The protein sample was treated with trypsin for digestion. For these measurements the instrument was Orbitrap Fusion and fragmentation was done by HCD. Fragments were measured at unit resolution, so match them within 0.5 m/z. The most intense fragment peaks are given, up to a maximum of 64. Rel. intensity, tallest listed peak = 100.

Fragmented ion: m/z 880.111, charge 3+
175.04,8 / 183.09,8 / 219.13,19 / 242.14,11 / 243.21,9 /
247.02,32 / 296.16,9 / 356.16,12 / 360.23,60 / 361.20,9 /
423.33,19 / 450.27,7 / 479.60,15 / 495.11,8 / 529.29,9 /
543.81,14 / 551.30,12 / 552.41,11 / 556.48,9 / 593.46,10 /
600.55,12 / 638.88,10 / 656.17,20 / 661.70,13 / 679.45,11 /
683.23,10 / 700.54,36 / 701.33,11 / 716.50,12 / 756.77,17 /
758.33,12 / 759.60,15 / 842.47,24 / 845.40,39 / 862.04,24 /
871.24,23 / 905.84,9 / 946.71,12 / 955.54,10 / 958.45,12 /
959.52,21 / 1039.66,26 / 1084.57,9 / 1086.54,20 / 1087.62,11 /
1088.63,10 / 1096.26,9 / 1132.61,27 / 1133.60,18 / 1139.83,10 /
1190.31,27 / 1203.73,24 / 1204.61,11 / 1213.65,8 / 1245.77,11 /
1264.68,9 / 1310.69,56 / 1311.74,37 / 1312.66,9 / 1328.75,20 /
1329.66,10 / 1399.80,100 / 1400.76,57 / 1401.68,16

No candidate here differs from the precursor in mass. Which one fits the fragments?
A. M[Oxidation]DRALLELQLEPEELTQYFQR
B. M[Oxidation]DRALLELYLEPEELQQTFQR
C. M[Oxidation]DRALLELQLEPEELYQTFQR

Candidate C.

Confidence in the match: 99%
Fragment assignments:
| m/z | ion |
|---|---|
| 175.04 | y1 |
| 423.33 | b7++ |
| 450.27 | y3 |
| 543.81 | b9++ |
| 551.30 | y4 |
| 600.55 | b10++ |
| 656.17 | y10++ or b11-H2O++ |
| 679.45 | y5 |
| 716.50 | b6 |
| 842.47 | y6 |
| 845.40 | b7 |
| 955.54 | y7 |
| 958.45 | b8 |
| 1084.57 | y8 |
| 1213.65 | y9 |
| 1310.69 | y10 |
| 1311.74 | y10 M+1 |
| 1328.75 | b11 |
| 1329.66 | b11 M+1 |